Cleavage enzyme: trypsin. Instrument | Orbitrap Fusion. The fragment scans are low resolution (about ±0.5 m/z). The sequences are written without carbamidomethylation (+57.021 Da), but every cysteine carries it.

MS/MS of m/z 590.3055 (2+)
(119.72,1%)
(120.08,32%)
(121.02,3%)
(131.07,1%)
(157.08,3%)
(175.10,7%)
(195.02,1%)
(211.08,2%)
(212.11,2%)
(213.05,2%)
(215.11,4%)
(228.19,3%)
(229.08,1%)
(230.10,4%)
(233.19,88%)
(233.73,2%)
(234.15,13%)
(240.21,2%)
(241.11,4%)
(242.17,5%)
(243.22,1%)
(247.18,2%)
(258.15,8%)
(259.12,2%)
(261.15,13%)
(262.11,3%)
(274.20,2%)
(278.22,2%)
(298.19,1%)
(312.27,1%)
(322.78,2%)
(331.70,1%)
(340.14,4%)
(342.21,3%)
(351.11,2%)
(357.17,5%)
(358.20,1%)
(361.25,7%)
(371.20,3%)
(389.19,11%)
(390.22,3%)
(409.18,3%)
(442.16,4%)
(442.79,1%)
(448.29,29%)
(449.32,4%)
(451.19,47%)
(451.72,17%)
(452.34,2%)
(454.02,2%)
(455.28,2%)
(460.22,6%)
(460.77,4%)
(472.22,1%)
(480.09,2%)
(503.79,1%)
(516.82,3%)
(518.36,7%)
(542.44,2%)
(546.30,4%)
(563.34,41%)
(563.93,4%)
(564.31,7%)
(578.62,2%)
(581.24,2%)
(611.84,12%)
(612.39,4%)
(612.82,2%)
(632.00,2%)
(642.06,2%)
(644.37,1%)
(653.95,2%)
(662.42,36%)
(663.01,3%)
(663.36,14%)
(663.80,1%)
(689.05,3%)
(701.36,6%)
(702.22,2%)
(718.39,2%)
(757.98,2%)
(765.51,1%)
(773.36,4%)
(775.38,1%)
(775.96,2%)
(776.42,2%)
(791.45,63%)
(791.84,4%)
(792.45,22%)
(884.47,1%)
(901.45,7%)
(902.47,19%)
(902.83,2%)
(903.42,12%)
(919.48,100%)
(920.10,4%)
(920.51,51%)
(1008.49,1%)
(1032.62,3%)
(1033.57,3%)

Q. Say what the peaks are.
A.
y1 175.10
y2 274.20
y4 448.29
y5 563.34
y6 662.42
y7 791.45
y8 919.48
y8(2+) 460.22
y9 1032.62
y9(2+) 516.82
b2 261.15
b3 389.19
b4 518.36
y1-H2O 157.08
y5-NH3 546.30
y7-H2O 773.36
y8-H2O 901.45
y8-NH3 902.47
b3-H2O 371.20
a2 233.19
y8-H2O(2+) or y8-NH3(2+) 451.72
b3 iso1 390.22
y4 iso1 449.32

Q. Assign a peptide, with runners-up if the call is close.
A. FIQEVDSSVR, 99%

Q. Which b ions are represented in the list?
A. b2, b3 and b4.

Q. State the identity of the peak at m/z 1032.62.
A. m/z 1032.62: y9, the last 9 residues (IQEVDSSVR), charge 1+.

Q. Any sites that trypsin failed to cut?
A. Count: 0.

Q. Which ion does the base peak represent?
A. The peak at m/z 919.48 is assigned to y8, which represents the last 8 residues (QEVDSSVR), charge 1+.